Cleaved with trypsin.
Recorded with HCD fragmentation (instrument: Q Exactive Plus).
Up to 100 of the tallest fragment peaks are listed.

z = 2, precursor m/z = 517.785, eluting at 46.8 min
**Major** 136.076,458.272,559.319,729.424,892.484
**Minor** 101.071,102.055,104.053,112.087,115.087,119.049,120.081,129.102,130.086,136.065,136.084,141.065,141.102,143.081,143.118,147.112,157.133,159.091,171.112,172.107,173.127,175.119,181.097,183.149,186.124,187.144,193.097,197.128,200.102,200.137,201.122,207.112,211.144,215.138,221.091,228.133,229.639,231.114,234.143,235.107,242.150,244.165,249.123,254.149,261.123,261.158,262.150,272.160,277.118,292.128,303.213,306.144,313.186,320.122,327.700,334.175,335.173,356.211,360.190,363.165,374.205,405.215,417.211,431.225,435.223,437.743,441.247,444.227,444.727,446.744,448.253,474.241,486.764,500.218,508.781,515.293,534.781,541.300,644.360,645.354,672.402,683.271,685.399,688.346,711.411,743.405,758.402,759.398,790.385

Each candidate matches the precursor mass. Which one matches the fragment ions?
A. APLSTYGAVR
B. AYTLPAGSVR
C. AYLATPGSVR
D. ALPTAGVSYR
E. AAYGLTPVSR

AAYGLTPVSR (E).

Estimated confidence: 99%
Fragment assignments: y1 = 175.119, y2 = 262.150, y4 = 458.272, y5 = 559.319, y6 = 672.402, y7 = 729.424, y8 = 892.484, y8^2 = 446.744, b2 = 143.081, b3 = 306.144, b4 = 363.165, y4-NH3 = 441.247, y6-H2O^2 = 327.700, y7-H2O = 711.411, y7-H2O^2 = 356.211, y8-H2O^2 = 437.743, a2 = 115.087, a4 = 335.173, parent-H2O^2 = 508.781, internal GL-CO = 143.118, internal GL = 171.112, internal LT-CO = 187.144, internal YG-CO = 193.097, internal PV = 197.128, internal AY-CO = 207.112, internal LT = 215.138, internal YG = 221.091, internal AY = 235.107, internal GLT-H2O = 254.149, internal GLT = 272.160, internal AYG = 292.128, internal YGL = 334.175, internal AYGL = 405.215, internal YGLT = 435.223, Imm-R-NH3 = 112.087, Imm-Y = 136.076